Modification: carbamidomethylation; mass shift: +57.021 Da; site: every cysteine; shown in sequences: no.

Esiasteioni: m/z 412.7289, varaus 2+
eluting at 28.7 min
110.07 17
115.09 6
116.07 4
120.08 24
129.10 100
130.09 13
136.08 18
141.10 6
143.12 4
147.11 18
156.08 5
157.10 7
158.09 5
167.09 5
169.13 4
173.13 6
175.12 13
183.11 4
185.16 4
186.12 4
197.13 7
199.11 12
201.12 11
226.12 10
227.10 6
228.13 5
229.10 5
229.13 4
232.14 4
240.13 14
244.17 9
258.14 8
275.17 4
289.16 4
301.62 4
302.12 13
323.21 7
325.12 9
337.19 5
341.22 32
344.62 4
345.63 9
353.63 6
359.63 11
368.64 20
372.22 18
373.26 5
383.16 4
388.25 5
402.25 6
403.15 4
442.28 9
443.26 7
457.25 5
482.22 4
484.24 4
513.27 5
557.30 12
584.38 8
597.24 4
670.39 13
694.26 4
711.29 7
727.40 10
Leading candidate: PEEKPPK [98%]
Mods: none; Chemical formula: C37H61N9O12; Error: -0.9 ppm; Intensity explained: 34%; Bond coverage: 5 of 6; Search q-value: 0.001; Specificity: one end was not made by the enzyme; Residues whose order the peaks leave open: E3-K4
Matched peaks:
* 147.11 = y1
* 244.17 = y2
* 341.22 = y3
* 727.40 = y6
* 227.10 = b2
* 484.24 = b4
* 129.10 = y1-H2O
* 130.09 = y1-NH3
* 323.21 = y3-H2O
* 199.11 = a2

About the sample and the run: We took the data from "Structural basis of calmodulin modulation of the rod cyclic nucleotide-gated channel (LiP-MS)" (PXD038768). The sample was obtained from Bos taurus. Experimental condition: material: rod outer segment membranes. Proteins were proteolysed with trypsin. MS instrument: Orbitrap Exploris 480 | fragmentation: HCD.